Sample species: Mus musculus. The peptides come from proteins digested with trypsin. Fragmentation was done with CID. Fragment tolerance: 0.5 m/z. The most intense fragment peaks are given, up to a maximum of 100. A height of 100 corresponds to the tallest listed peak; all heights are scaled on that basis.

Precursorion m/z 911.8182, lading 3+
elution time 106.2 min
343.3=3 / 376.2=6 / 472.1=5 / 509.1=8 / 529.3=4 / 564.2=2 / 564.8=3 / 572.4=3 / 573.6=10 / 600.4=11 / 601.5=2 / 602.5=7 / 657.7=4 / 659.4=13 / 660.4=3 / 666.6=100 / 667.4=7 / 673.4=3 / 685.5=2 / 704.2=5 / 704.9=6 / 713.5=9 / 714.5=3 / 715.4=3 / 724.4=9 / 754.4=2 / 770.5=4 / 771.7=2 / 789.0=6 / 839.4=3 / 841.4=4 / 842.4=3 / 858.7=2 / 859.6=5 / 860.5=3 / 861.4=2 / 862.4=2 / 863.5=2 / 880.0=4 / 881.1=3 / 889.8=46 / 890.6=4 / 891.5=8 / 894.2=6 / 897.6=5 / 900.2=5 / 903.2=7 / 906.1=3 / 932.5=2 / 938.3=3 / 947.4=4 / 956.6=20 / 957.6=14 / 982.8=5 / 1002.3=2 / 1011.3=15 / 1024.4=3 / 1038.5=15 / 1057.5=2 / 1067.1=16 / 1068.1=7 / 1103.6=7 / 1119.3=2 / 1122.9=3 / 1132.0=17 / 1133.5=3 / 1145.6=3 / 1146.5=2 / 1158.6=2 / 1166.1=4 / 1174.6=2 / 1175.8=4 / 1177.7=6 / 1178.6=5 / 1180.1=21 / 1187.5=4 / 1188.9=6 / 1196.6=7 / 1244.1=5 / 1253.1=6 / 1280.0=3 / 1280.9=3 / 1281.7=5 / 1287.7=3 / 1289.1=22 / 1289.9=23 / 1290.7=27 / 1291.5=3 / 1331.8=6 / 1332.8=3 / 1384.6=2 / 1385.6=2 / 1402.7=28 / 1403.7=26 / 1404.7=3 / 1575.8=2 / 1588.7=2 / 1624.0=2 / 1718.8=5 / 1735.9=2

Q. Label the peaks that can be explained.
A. 343.3 = b1, 529.3 = b3, 572.4 = a4, 573.6 = y6^2+, 600.4 = b4, 601.5 = b4 M+1, 602.5 = y3, 659.4 = y4, 660.4 = y4 M+1, 666.6 = y8^2+, 685.5 = a5, 713.5 = b5, 714.5 = b5 M+1, 770.5 = b6, 859.6 = b15^2+, 889.8 = y12^2+, 956.6 = b8, 957.6 = b8 M+1, 982.8 = y14^2+, 1011.3 = y15^2+, 1038.5 = b16^2+, 1132.0 = y18^2+, 1158.6 = b10, 1180.1 = b19^2+, 1287.7 = b11, 1331.8 = y8, 1332.8 = y8 M+1, 1402.7 = b12, 1403.7 = b12 M+1, 1575.8 = y10, 1588.7 = b14

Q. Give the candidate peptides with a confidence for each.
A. {"[TMT6plex]-LEGALGADTTEDGEEK[TMT6plex]GPEK[TMT6plex]": 0.99}

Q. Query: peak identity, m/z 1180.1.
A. The peak at m/z 1180.1 is assigned to b19^2+, which represents the first 19 residues (LEGALGADTTEDGEEKGPE), charge 2+.

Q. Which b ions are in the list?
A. b1, b3, b4, b5, b6, b8, b10, b11, b12, b14, b15, b16 and b19.